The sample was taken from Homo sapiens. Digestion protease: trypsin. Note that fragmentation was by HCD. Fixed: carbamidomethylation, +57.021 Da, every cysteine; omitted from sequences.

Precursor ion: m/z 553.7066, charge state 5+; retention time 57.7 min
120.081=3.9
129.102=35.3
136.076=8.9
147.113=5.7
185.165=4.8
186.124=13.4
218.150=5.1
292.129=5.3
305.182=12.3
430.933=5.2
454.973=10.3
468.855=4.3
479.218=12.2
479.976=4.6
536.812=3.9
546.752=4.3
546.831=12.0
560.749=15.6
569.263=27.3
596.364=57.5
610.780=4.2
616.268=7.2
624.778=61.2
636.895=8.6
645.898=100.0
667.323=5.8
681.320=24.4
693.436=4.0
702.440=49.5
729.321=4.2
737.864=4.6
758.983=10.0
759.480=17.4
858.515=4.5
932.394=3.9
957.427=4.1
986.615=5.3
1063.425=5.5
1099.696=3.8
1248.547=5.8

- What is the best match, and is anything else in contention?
  GKMMSGHVEYQILVVTRLAAFKSAK
ID confidence: confident

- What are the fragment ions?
  120.08  immonium F
129.10  y1-H2O
136.08  immonium Y
147.11  y1
186.12  b2
218.15  y2
292.13  internal YQ
305.18  y3
430.93  y12^3
479.22  b9^2
546.83  y10^2
560.75  b10^2
596.36  y11^2
616.27  b11-NH3^2
624.78  b11^2
636.90  y12-H2O^2
645.90  y12^2
681.32  b12^2
693.44  y13-H2O^2
702.44  y13^2
729.32  b7
737.86  b13^2
758.98  y14^2
759.48  y14^2 isotope
957.43  b9
1248.55  b11

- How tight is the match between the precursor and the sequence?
  Calculation gives m/z 553.7058, hence an error of +1.4 ppm.

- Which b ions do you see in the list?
  b2, b7, b9, b10, b11, b12 and b13.

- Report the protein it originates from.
  HCLS1-binding protein 3 (HS1BP3, Q53T59), residues 32 to 56.